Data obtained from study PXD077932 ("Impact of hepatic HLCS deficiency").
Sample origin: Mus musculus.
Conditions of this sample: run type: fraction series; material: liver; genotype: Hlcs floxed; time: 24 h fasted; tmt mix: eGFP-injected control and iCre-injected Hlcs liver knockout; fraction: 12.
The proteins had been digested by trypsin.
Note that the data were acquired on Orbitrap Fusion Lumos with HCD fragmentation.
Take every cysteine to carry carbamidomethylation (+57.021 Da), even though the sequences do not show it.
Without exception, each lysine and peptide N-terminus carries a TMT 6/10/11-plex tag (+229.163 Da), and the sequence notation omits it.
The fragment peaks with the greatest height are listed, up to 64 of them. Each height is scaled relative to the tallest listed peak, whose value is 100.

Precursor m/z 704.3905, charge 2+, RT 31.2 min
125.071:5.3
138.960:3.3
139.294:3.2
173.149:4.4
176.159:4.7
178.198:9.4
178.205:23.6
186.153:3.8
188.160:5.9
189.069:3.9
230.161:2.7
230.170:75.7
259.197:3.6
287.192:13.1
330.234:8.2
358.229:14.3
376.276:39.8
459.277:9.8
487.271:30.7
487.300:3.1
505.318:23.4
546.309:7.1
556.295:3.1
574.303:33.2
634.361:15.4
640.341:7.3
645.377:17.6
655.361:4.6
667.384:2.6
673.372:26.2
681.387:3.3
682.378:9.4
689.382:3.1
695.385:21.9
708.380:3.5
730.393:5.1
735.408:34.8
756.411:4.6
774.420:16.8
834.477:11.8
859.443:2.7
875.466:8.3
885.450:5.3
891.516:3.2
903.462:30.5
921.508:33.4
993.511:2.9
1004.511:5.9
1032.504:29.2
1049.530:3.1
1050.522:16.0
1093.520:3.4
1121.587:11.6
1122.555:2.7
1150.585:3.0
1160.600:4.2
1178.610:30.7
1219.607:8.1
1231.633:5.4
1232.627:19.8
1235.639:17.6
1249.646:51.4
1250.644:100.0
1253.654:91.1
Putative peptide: GAESVTEEK (prob. 99%)
Mods: only the fixed ones
Chemical formula: C54[13C]8H104N12[15N]2O22
Monoisotopic mass: 1406.7659 Da
Precursor error: +0.4 ppm
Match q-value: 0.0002
Neutral mass: 1406.766 Da
Explained peaks:
230.170	whole tag
259.197	a1
287.192	b1
330.234	a2
358.229	b2
376.276	y1
459.277	a3
487.271	b3
505.318	y2
546.309	a4
556.295	b4-H2O
574.303	b4
634.361	y3
645.377	a5
655.361	b5-H2O
673.372	b5
695.385	precursor-H2O++
735.408	y4
756.411	b6-H2O
774.420	b6
834.477	y5
875.466	a7
885.450	b7-H2O
903.462	b7
921.508	y6
1004.511	a8
1032.504	b8
1121.587	y8